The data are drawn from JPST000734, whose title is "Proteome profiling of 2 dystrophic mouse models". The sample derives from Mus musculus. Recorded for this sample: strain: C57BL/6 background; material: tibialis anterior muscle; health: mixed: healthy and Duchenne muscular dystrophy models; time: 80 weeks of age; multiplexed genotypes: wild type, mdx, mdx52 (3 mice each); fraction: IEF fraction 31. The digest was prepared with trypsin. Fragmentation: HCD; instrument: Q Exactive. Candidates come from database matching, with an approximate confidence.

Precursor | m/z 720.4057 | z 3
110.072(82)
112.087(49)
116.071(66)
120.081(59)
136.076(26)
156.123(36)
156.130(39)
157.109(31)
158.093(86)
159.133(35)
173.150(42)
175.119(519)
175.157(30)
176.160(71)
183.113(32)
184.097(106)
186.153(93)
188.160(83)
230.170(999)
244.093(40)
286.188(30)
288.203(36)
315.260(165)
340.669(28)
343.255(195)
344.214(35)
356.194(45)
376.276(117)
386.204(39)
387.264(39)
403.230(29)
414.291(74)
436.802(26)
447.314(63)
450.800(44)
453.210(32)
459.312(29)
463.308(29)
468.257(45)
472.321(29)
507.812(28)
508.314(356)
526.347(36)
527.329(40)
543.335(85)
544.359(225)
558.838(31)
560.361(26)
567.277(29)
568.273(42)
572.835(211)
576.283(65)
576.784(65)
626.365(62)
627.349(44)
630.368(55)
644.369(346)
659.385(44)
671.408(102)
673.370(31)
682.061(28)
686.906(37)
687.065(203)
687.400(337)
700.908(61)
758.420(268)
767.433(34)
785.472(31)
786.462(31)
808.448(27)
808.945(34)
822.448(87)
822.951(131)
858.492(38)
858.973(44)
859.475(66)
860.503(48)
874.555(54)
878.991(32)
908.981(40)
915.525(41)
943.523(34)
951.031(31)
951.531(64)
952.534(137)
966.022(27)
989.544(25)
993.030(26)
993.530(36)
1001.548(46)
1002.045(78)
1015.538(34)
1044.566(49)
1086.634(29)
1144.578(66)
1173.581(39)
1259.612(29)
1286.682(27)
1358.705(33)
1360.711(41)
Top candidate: [+229.1629]-IAEK[+229.1629]DEEIEQLK[+100.0160]R
Confidence in the match: 0.90
Modified residues: a TMT 6/10/11-plex tag on the N-terminus, a TMT 6/10/11-plex tag on K4 and succinylation on K12
Theoretical neutral mass: 2158.1887 Da
Precursor mass error: +3.0 ppm
Bonds covered: 10 of 12
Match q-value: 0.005
Organism: Mus musculus
Precursor neutral mass: 2158.195 Da
Order not fixed by the main ion series: E7-E9
Labelled peaks:
175.12	y(1)
403.23	y(2)
644.37	y(4)
1015.54	y(7)
1144.58	y(8)
1259.61	y(9)
808.95	y(10)++
908.98	y(12)++
343.26	b(1)
414.29	b(2)
543.34	b(3)
450.80	b(4)++
508.31	b(5)++
572.84	b(6)++
758.42	b(9)++
822.45	b(10)++
878.99	b(11)++
157.11	y(1)-H2O
158.09	y(1)-NH3
386.20	y(2)-NH3
626.37	y(4)-H2O
627.35	y(4)-NH3
315.26	a(1)
673.37	int AEK[+229.1629]D
112.09	imm(R-NH3)
230.17	tag ion
822.95	b(10)++ 13C